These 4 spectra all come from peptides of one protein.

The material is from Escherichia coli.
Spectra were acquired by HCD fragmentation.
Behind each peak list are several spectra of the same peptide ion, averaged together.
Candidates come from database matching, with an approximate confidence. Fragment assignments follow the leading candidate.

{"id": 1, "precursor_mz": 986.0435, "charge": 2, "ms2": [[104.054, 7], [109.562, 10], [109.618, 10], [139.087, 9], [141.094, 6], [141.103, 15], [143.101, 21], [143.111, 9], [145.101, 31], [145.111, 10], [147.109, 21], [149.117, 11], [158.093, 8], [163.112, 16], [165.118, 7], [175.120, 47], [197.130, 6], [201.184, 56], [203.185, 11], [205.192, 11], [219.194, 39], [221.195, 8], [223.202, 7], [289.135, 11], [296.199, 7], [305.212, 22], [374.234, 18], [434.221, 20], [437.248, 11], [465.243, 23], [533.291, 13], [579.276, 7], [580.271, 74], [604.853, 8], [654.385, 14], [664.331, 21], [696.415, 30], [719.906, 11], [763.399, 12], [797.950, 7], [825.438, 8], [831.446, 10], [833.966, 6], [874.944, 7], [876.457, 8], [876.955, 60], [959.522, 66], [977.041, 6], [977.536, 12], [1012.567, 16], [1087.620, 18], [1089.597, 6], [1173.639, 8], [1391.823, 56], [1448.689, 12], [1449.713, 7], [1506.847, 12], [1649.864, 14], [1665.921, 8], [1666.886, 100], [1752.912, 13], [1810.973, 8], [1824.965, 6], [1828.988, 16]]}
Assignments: 175.120 (y1 +R), 434.221 (y4 +GAM), 533.291 (y5 +V), 664.331 (y6 +M), 763.399 (y7 +V), 959.522 (y9 +PV), 1391.823 (y10 +K[iTRAQ8plex]), 696.415 (y10++), 1506.847 (y11 +D), 465.243 (b1 +[iTRAQ8plex]-C[Carbamidomethyl]), 580.271 (b2 +D), 1012.567 (b3 +K[iTRAQ8plex]), 654.385 (b6++ +PVV), 719.906 (b7++ +M), 797.950 (b9++ +VG), 1665.921 (b10 +A), 158.093 (y1-NH3), 289.135 (y2-NH3), 437.248 (a1), 977.041 (precursor-H2O++), 977.536 (precursor-NH3++), 197.130 (internal-PV), 296.199 (internal-PVV), 104.054 (immonium M), 305.212 (intact tag)
Match: [iTRAQ8plex]-C[Carbamidomethyl]DK[iTRAQ8plex]PVVMVGAMR 99%

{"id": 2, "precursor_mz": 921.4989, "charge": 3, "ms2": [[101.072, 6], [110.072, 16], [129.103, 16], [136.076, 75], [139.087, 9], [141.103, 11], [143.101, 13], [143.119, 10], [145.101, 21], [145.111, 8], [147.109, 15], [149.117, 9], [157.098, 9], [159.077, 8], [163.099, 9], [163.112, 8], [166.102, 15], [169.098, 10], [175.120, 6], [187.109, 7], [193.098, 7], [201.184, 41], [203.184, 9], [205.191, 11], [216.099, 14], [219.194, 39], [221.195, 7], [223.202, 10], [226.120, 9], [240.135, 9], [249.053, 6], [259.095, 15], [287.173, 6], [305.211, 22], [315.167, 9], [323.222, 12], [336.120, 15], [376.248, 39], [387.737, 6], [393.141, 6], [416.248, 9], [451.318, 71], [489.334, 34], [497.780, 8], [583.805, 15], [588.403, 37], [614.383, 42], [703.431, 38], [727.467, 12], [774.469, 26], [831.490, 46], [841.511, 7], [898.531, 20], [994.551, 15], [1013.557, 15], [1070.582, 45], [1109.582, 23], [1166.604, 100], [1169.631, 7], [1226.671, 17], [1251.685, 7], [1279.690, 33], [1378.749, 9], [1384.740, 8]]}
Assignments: 451.318 (y1 +K[iTRAQ8plex]), 614.383 (y2 +Y), 727.467 (y3 +L), 841.511 (y4 +N), 898.531 (y5 +G), 1013.557 (y6 +N[Deamidated]), 1070.582 (y7 +G), 1226.671 (y9 +GV), 1384.740 (y11 +SA), 376.248 (b1 +[iTRAQ8plex]-A), 489.334 (b2 +L), 588.403 (b3 +V), 703.431 (b4 +D), 774.469 (b5 +A), 831.490 (b6 +G), 994.551 (b7 +Y), 1109.582 (b8 +D), 1166.604 (b9 +G), 1279.690 (b10 +I), 1378.749 (b11 +V), 1251.685 (a10), 129.103 (internal-GV-CO), 157.098 (internal-GV), 159.077 (internal-SA), 169.098 (internal-VS-H2O), 187.109 (internal-VS), 216.099 (internal-SAG), 315.167 (internal-VSAG), 336.120 (internal-GYD), 393.141 (internal-GYDG), 136.076 (immonium Y), 305.211 (intact tag)
Match: [iTRAQ8plex]-ALVDAGYDGIVSAGVGN[Deamidated]GNLYK[iTRAQ8plex] 99%

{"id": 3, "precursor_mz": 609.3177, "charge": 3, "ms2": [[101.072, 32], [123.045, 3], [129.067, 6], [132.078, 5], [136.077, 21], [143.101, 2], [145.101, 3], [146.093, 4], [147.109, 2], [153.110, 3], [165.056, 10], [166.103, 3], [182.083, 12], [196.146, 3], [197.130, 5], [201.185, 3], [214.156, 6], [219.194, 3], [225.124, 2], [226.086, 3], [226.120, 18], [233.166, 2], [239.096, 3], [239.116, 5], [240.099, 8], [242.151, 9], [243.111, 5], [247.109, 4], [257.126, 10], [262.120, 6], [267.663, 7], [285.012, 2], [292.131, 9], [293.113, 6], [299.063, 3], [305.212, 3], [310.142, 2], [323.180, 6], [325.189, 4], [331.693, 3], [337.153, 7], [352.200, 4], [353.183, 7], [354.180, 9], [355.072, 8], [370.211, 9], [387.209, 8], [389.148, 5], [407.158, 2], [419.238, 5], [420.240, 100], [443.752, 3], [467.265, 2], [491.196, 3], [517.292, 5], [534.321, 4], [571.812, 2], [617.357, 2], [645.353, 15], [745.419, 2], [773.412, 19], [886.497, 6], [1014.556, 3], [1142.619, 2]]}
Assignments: 182.083 (y1 +Y), 310.142 (y2 +Q), 420.240 (b1 +[iTRAQ8plex]-D), 517.292 (b2 +P), 645.353 (b3 +Q), 773.412 (b4 +Q), 886.497 (b5 +I), 1014.556 (b6 +Q), 1142.619 (b7 +Q), 292.131 (y2-H2O), 293.113 (y2-NH3), 407.158 (y3-NH3), 617.357 (a3), 745.419 (a4), 214.156 (internal-QI-CO), 226.120 (internal-PQ), 242.151 (internal-QI), 243.111 (internal-NQ), 257.126 (internal-QQ), 262.120 (internal-FN), 354.180 (internal-PQQ), 370.211 (internal-QQI), 467.265 (internal-PQQI), 101.072 (immonium Q), 136.077 (immonium Y), 305.212 (intact tag)
Match: [iTRAQ8plex]-DPQQIQQIFNQY 99%

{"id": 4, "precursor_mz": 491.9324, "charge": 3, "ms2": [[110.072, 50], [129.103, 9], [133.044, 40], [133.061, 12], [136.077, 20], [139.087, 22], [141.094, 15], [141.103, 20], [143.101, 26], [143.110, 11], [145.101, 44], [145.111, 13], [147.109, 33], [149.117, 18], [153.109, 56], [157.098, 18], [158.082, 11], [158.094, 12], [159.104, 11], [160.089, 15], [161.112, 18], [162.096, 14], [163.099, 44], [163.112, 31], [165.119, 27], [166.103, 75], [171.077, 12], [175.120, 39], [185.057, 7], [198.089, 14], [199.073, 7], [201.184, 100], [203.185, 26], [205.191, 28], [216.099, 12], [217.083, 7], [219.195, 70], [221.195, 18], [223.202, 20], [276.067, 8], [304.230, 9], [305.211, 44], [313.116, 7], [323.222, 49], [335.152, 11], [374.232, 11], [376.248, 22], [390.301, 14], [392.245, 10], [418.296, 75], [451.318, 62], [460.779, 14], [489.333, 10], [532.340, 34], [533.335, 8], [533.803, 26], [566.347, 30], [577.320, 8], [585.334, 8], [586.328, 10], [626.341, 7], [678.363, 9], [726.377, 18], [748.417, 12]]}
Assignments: 451.318 (y1 +K[iTRAQ8plex]), 566.347 (y2 +D), 726.377 (y3 +C[Carbamidomethyl]), 418.296 (b1 +[iTRAQ8plex]-I), 532.340 (b2 +N), 748.417 (b4 +TD), 390.301 (a1), 133.044 (immonium C(cam)), 305.211 (intact tag), 533.335 (b2 iso1)
Match: [iTRAQ8plex]-INTDC[Carbamidomethyl]DK[iTRAQ8plex] 99%

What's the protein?
L-asparaginase 2 (ansB, P00805).

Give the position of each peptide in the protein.
INTDCDK (95-101), CDKPVVMVGAMR (127-138), ALVDAGYDGIVSAGVGNGNLYK (252-273), DPQQIQQIFNQY (337-348).

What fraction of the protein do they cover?
A total of 53 of 348 residues (15%).